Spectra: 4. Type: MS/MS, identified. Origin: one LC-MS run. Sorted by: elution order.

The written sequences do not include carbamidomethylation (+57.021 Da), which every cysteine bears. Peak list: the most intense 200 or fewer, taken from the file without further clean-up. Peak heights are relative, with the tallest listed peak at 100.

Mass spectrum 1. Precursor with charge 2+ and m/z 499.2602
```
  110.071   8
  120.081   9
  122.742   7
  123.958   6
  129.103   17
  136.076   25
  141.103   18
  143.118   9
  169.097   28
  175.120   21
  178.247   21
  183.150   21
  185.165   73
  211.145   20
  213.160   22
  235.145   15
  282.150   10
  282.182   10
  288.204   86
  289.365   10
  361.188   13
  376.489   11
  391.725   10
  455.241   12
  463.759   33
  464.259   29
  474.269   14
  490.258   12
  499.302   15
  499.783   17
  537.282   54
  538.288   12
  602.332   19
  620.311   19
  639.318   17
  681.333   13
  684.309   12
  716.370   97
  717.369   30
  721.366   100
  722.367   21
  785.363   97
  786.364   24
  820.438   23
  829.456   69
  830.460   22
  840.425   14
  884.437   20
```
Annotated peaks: 120.081 immonium F, 175.120 y1, 185.165 a2, 213.160 b2, 490.258 parent-H2O^2+, 537.282 y4, 538.288 y4 M+1, 684.309 y5, 721.366 y6-CH4SO, 722.367 y6-CH4SO M+1, 785.363 y6, 786.364 y6 M+1, 820.438 y7-CH4SO, 884.437 y7
Peptide candidates:
1) IVTM(+15.99)FQSR: 99%
Source protein: Myosin-3 (myo-3, P12844); Position in protein: 797-804

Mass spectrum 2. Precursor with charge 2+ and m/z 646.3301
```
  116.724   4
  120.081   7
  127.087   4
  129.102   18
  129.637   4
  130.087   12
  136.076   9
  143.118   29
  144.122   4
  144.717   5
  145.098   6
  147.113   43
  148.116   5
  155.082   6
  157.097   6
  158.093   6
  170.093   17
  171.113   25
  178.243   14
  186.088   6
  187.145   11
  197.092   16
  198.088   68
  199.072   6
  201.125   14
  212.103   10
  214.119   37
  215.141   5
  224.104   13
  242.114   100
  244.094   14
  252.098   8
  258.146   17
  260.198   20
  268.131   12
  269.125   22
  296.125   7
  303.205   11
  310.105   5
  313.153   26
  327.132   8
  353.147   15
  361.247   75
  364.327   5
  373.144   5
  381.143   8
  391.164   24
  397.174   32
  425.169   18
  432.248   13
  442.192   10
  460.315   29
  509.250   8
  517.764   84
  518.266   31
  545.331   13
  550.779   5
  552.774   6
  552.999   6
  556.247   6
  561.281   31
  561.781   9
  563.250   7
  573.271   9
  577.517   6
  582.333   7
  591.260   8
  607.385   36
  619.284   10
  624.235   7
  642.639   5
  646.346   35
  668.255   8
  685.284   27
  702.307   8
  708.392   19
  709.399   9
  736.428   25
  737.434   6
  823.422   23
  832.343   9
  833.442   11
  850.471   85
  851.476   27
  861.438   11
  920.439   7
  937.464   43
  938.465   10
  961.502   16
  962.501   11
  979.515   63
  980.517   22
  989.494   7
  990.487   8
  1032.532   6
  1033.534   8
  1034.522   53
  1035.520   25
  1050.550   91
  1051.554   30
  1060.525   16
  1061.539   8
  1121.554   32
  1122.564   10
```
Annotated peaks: 129.102 y1-H2O, 130.087 y1-NH3, 136.076 immonium Y, 143.118 a2, 144.122 a2 M+1, 147.113 y1, 148.116 y1 M+1, 171.113 b2, 258.146 b3, 303.205 y3, 327.132 PND internal, 432.248 y4, 509.250 y9-NH3^2+, 517.764 y9^2+, 518.266 y9^2+ M+1, 545.331 y5, 552.774 y10-NH3^2+, 561.281 y10^2+, 561.781 y10^2+ M+1, 708.392 y6, 709.399 y6 M+1, 823.422 y7, 920.439 y8-NH3, 937.464 y8, 938.465 y8 M+1, 1034.522 y9, 1035.520 y9 M+1, 1121.554 y10, 1122.564 y10 M+1
Peptide candidates:
1) GISPNDYLEGVK: 99%
Source protein: Piwi-like protein 1 (prg-1, P90786); Position in protein: 475-486

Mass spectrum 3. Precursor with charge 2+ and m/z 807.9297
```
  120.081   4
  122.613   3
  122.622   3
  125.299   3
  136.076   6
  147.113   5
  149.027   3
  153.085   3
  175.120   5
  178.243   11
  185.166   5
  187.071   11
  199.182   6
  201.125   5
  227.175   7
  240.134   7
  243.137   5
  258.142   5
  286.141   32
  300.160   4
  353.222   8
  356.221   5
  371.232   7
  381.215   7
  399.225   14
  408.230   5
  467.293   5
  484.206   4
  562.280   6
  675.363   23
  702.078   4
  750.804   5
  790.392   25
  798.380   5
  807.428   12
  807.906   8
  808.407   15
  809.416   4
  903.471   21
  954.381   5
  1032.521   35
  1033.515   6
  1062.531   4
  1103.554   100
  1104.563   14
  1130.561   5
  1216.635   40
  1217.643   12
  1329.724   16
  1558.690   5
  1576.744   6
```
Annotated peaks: 175.120 y1, 187.071 b2, 199.182 LI-CO internal, 227.175 LI internal, 243.137 EL internal, 286.141 b3, 371.232 a4, 381.215 b4-H2O, 399.225 b4, 562.280 y4, 675.363 y5, 790.392 y6, 903.471 y7, 1032.521 y8, 1033.515 y8 M+1, 1103.554 y9, 1104.563 y9 M+1, 1216.635 y10, 1217.643 y10 M+1, 1329.724 y11
Peptide candidates:
1) EGVLIAELDLNLCR: 99%
Source protein: Beta-ureidopropionase (upb-1, Q19437); Position in protein: 337-350

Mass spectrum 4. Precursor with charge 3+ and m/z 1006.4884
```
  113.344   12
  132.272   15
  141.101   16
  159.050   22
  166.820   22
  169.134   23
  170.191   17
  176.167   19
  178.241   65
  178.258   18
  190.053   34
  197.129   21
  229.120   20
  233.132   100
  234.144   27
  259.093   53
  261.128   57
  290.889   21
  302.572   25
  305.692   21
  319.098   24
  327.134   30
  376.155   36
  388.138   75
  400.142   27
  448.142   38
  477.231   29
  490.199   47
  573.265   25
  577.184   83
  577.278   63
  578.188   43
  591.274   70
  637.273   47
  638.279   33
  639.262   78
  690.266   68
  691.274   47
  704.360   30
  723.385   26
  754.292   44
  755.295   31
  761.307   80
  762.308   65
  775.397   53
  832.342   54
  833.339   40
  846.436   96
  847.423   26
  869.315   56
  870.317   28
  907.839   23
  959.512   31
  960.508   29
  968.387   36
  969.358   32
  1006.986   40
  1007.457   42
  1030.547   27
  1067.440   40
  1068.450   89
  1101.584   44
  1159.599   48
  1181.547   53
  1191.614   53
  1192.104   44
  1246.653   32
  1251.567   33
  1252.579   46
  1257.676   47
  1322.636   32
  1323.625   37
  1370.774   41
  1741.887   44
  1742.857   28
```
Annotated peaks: 197.129 b2-CH4SO, 233.132 a2, 234.144 y2, 261.128 b2, 327.134 PDN internal, 376.155 b3, 477.231 y4, 490.199 b4, 573.265 y5-H2O, 577.278 PDNLH internal, 591.274 y5, 637.273 b5, 638.279 b5 M+1, 704.360 y6, 775.397 y7, 846.436 y8, 959.512 y9, 960.508 y9 M+1, 1030.547 y10, 1101.584 y11
Peptide candidates:
1) M(+15.99)LDNFPDNLHPM(+15.99)AQFIAAIAALNNESK: 99%
Source protein: Probable citrate synthase, mitochondrial (cts-1, P34575); Position in protein: 156-182

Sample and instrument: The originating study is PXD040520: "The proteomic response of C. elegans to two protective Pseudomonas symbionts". Species sampled: Caenorhabditis elegans. The study asks how two protective Pseudomonas isolates from the natural C. elegans microbiota change the host proteome. Wild-type worms were raised on peptone-free medium plates with lawns of P. lurida MYb11, P. fluorescens MYb115 or the control E. coli OP50, and were harvested as young adults, with four biological replicates per diet. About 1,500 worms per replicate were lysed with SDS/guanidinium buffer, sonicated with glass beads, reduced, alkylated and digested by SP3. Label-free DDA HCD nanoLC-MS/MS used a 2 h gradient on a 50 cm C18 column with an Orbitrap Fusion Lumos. Sample conditions: material: whole body; genotype: wild type; treatment: Escherichia coli OP50 (control); time: 12 h post L4 (young adult); medium: peptone-free medium plates. Protein cleavage by trypsin. Instrument: Orbitrap Fusion Lumos; fragmentation: HCD.